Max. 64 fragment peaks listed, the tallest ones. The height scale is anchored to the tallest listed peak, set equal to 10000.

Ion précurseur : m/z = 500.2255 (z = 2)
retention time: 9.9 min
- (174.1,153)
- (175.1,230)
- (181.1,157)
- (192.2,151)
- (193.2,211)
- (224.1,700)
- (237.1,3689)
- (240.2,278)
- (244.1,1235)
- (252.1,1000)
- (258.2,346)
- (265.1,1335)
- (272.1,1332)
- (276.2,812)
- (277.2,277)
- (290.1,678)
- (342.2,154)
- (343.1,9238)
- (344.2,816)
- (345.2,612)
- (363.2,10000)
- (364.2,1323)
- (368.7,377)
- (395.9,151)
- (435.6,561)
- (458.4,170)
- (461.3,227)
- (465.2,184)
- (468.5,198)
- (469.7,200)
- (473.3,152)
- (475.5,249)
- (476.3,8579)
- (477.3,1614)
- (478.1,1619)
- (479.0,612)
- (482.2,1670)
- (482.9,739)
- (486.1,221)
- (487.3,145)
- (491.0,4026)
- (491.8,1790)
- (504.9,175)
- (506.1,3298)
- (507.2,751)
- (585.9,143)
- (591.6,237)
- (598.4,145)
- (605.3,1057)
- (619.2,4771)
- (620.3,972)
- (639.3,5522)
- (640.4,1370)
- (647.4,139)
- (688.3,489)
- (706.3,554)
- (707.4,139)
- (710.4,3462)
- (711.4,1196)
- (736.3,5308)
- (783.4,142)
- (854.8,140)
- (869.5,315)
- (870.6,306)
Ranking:
1. EC[Carbamidomethyl]AYLSEK | 99%
Mods: carbamidomethylation on C2
Molecular formula: C42H66N10O16S
Bonds covered: 5 of 7
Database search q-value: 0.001
Taxon: Trypanosoma brucei
Measured neutral mass: 998.436 Da
Order not fixed by the main ion series: E1-C2, E7-K8
Fragment ions: 276.2 y2, 363.2 y3, 476.3 y4, 639.3 y5, 710.4 y6, 290.1 b2, 258.2 y2-H2O, 272.1 b2-H2O, 343.1 b3-H2O, 506.1 b4-H2O, 619.2 b5-H2O, 706.3 b6-H2O, 491.0 parent-H2O++, 364.2 y3 13C, 477.3 y4 13C, 620.3 b5-H2O 13C, 640.4 y5 13C, 707.4 b6-H2O 13C, 711.4 y6 13C

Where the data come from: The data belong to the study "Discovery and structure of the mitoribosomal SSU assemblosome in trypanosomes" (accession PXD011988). Sample organism: Trypanosoma brucei brucei TREU927. Experimental condition: strain: TREU927; material: affinity-purified mitoribosomal small subunit assembly intermediate. Proteolysis was carried out with trypsin. Instrument used: LTQ Orbitrap Elite. Fragment masses are of low resolution, good to about 0.5 m/z.